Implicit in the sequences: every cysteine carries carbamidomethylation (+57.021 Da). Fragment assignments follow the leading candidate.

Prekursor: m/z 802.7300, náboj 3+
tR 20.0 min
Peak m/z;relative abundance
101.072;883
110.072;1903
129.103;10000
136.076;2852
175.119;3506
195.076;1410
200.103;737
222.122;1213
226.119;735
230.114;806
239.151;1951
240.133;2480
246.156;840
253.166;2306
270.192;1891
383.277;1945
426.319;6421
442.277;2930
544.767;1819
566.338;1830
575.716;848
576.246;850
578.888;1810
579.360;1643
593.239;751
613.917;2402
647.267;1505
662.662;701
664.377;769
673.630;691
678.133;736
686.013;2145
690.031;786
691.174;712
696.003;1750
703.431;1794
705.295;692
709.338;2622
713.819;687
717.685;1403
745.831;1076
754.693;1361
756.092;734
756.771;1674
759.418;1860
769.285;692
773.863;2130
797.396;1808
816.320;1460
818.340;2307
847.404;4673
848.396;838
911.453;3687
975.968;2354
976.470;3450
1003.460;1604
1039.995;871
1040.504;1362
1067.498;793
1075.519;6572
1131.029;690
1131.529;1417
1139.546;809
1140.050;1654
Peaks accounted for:
mz,ion
175.119,y1
442.277,y4
544.767,y9^2+
709.338,y12^2+
773.863,y13^2+
847.404,y14^2+
911.453,y15^2+
975.968,y16^2+
1039.995,y17^2+
1075.519,y18^2+
1139.546,y19^2+
270.192,y2-18
1131.029,y19-17^2+
239.151,b2-18
240.133,b2-17
101.072,Q immonium
976.470,y16^2+ iso1
1040.504,y17^2+ iso1
1131.529,y19-17^2+ iso1
1140.050,y19^2+ iso1
Rank 1: KQAQEKFELSENCSERPGLR (prob. 0.99)
Formula: C100H164N32O35S
Calculated mass: 2405.1758 Da
Error: -3.1 ppm
Matched intensity: 40%
Bond coverage: 11 of 19

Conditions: Organism(s): Homo sapiens. Experimental condition: material: primary fibroblasts; treatment: interleukin 1-beta; extract: cytoplasmic fraction; method: Q Exactive, data-dependent, label-free. Peptides were generated by digestion with trypsin. These are HCD spectra.